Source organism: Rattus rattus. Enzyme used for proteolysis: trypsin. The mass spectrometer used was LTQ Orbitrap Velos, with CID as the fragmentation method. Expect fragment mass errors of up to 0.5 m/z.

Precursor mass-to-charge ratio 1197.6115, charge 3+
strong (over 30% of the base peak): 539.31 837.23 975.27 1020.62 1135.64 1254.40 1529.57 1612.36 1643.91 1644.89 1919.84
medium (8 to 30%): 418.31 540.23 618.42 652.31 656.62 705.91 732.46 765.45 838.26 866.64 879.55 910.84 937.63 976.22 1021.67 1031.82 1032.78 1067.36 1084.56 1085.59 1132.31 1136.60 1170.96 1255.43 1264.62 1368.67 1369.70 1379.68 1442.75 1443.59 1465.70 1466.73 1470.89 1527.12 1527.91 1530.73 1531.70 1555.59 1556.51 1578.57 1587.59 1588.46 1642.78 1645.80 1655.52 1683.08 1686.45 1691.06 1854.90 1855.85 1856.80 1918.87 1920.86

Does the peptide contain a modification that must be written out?
Yes, it carries an iTRAQ 8-plex tag on the N-terminus, an iTRAQ 8-plex tag on K6 and oxidation on M17.

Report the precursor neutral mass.
Taking the proton mass 1.00728 off the m/z and then multiplying by 3 gives 3589.813 Da.

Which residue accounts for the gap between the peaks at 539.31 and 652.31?
The two peaks differ by 113.00; this matches leucine or isoleucine (L/I), residue mass 113.08.

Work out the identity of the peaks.
418.31 -> b1+; 539.31 -> y4+; 540.23 -> y4+ iso1; 618.42 -> b3+; 652.31 -> y5+; 656.62 -> b6++; 705.91 -> b7++; 732.46 -> b4+; 765.45 -> y6+; 837.23 -> b9++; 879.55 -> b5+; 910.84 -> b10++; 937.63 -> y8+; 975.27 -> b11++; 1031.82 -> b12++; 1084.56 -> y9+; 1085.59 -> y9+ iso1; 1132.31 -> b14++; 1254.40 -> b16++; 1442.75 -> y12+; 1443.59 -> y12+ iso1; 1527.12 -> b21++; 1529.57 -> y13+; 1530.73 -> y13+ iso1; 1587.59 -> y24++; 1642.78 -> y14+; 1918.87 -> y16+

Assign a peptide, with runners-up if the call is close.
[iTRAQ8plex]-IAENFK[iTRAQ8plex]VFDFELSNEDM[Oxidation]ATLLSYNR [99%]

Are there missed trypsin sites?
The enzyme failed to cut after K6, giving a count of 1.

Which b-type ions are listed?
b1, b3, b4, b5, b6, b7, b9, b10, b11, b12, b14, b16 and b21.

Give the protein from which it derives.
Aldo-keto reductase family 1 member B1 (Akr1b1, P07943, Rattus norvegicus), residues 270 to 294 (shared; other genes: 1).